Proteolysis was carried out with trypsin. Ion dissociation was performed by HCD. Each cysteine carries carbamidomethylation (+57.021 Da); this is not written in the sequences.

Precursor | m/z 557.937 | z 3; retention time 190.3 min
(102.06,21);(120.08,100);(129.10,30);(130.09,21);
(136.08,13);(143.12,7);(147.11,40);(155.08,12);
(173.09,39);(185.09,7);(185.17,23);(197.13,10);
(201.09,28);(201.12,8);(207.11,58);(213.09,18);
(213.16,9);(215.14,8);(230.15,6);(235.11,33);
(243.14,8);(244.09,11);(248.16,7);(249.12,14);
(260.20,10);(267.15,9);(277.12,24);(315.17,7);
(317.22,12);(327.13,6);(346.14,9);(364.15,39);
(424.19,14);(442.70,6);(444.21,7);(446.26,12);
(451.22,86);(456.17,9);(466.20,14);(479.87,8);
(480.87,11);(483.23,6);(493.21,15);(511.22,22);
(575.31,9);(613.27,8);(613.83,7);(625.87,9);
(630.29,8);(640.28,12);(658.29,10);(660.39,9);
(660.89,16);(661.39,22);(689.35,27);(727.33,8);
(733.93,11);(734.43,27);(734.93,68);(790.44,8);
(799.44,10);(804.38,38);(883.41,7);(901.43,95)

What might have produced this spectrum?
#1 SFEFFLPDNEEGLK, 99%

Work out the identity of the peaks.
ion	m/z
y1	147.11
y2	260.20
y3	317.22
y4	446.26
y5	575.31
y6	689.35
y7	804.38
y8	901.43
y8++	451.22
b2	235.11
b3	364.15
b4	511.22
b5	658.29
y1-H2O	129.10
y1-NH3	130.09
y8-H2O	883.41
y8-NH3++	442.70
b3-H2O	346.14
b4-H2O	493.21
b5-H2O	640.28
a2	207.11
a4	483.23
a5	630.29
internal PD-CO	185.09
internal PD	213.09
internal NE	244.09
internal FE-CO	249.12
internal FE	277.12
internal PDN	327.13
internal FEF	424.19
internal PDNE	456.17
immonium E	102.06
immonium F	120.08

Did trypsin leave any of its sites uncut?
The peptide contains none.

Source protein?
6-phosphofructo-2-kinase/fructose-2,6-bisphosphatase 4 (PFKFB4, Q16877), residues 88 to 101.

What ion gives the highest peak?
m/z 120.08 is immonium F: the immonium ion of phenylalanine.

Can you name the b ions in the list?
b2, b3, b4 and b5.